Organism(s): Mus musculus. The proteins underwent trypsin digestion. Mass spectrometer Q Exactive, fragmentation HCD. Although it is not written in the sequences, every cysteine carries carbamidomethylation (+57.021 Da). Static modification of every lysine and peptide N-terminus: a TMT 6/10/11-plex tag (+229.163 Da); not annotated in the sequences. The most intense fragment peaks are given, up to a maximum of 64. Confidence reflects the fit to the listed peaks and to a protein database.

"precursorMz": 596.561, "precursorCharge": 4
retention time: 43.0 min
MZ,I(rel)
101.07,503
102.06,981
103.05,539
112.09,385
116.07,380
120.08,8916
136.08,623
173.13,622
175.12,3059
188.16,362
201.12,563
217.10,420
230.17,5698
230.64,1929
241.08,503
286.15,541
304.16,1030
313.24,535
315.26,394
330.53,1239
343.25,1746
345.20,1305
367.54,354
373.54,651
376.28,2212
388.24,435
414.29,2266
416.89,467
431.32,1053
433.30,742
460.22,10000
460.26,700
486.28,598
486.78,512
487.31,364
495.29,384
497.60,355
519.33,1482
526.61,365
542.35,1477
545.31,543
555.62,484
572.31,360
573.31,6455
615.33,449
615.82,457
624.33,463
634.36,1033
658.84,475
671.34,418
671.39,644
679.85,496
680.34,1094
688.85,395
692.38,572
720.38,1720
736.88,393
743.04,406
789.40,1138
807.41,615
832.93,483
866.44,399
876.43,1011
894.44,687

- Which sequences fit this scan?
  {"DDIFSSLEEEGKDRER": "confident"}

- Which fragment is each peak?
  imm. E (102.06), imm. R-17 (112.09), imm. F (120.08), internal-SL-28 (173.13), y1 (175.12), internal-SL (201.12), whole tag (230.17), y3^2+ (230.64), y2-18 (286.15), y2 (304.16), y6^3+ (330.53), b1 (345.20), y7^3+ (373.54), b2 (460.22), y3 (460.26), y6-18^2+ (486.28), y6-17^2+ (486.78), y6^2+ (495.29), a3 (545.31), b3 (573.31), y8-18^2+ (615.33), y8-17^2+ (615.82), y8^2+ (624.33), y9-18^2+ (679.85), y15^3+ (680.34), y9^2+ (688.85), a4 (692.38), b4 (720.38), y10-17^2+ (736.88), b5-18 (789.40), b5 (807.41), a6 (866.44), b6-18 (876.43), b6 (894.44)

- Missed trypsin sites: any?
  No cut occurred after K12 and R14, so the count is 2.

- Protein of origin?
  Emerin (Emd, O08579), residues 137 to 152.